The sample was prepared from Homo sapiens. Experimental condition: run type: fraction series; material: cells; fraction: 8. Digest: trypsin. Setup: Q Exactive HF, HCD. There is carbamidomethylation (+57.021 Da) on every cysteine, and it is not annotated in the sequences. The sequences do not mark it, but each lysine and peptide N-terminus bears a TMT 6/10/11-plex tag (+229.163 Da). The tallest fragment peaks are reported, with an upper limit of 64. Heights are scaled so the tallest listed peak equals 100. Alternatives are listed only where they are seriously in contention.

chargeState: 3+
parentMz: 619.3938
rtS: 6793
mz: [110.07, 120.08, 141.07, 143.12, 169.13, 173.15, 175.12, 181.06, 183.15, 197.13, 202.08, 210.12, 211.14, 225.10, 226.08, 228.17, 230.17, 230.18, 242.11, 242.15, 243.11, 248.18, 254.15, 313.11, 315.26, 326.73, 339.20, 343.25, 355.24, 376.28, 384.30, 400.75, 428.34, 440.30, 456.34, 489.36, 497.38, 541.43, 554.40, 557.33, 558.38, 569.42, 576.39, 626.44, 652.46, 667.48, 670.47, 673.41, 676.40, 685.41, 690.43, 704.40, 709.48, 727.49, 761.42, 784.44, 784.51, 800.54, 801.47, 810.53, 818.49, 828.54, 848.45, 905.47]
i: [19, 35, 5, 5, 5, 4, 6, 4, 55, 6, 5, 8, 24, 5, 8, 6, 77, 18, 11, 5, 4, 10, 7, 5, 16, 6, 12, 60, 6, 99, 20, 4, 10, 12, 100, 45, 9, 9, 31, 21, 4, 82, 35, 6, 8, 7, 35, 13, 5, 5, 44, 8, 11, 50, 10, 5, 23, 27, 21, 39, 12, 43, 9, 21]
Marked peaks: y(1) (376.28) | y(2) (489.36) | y(3) (576.39) | y(4) (690.43) | y(5) (818.49) | b(1) (343.25) | b(2) (456.34) | b(3) (569.42) | b(4) (670.47) | b(5) (727.49) | b(6) (828.54) | y(3)-H2O (558.38) | y(4)-NH3 (673.41) | y(5)-NH3 (801.47) | y(5)-H2O²⁺ (400.75) | b(4)-H2O (652.46) | b(5)-H2O (709.48) | b(6)-H2O (810.53) | a(1) (315.26) | a(2) (428.34) | a(3) (541.43) | a(6) (800.54) | PL-CO internal (183.15) | NS internal (202.08) | PL internal (211.14) | LQ internal (242.15) | QN internal (243.11) | PLQ internal (339.20) | whole tag (230.17)
ID: LLITGTPLQNSLK [firm]
Formula: C79[13C]8H152N18[15N]2O23
Monoisotopic mass: 1855.1548 Da
Intensity explained: 72%
Cleavages seen: 11 of 12
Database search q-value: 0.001
Neutral mass: 1855.160 Da
Order not shown by the fragments: P7-L8